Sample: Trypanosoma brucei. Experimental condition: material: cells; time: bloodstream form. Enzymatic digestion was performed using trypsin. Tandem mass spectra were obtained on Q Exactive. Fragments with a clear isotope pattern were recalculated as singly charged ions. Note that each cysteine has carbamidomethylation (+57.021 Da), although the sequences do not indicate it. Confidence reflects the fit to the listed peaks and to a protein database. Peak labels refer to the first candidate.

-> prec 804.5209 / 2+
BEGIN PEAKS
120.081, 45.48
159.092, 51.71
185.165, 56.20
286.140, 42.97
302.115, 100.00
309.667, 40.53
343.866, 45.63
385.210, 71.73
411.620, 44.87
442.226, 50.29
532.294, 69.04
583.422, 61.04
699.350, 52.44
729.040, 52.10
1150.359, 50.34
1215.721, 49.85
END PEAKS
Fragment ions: y5 (583.422) | b4 (385.210) | a2 (185.165) | internal LGD (286.140)
Best match: VLGDLLTLTVPLILK (60%); alternatively none of these (40%)
Precursor neutral mass: 1607.027 Da